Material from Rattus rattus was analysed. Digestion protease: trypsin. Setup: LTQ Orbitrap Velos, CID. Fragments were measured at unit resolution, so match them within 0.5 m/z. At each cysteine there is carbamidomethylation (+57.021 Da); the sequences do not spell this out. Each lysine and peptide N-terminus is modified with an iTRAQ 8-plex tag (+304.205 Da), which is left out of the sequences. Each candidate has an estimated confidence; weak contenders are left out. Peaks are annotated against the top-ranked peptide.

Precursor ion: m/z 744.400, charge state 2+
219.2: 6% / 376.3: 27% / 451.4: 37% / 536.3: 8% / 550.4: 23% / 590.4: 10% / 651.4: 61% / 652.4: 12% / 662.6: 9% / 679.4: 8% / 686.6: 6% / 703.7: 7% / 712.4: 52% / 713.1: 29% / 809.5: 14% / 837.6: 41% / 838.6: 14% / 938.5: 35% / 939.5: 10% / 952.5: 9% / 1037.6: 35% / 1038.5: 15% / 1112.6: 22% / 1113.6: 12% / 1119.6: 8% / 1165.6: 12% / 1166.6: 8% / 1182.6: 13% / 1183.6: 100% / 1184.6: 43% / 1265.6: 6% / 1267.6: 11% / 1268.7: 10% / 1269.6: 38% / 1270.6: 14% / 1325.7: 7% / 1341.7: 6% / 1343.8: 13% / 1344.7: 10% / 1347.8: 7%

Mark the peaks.
* 451.4 = y1
* 550.4 = y2
* 679.4 = y3
* 837.6 = y5
* 952.5 = y6
* 1112.6 = y7
* 376.3 = b1
* 536.3 = b2
* 651.4 = b3
* 809.5 = b5
* 938.5 = b6
* 1037.6 = b7
* 652.4 = b3 iso1
* 838.6 = y5 iso1
* 939.5 = b6 iso1
* 1038.5 = b7 iso1
* 1113.6 = y7 iso1

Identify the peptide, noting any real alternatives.
#1 ACDSAEVK (0.99)

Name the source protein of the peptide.
3-hydroxy-3-methylglutaryl-coenzyme A reductase (Hmgcr, P51639, Rattus norvegicus), residues 598 to 605.

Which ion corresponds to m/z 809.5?
m/z 809.5 is b5: the first 5 residues (ACDSA), charge 1+.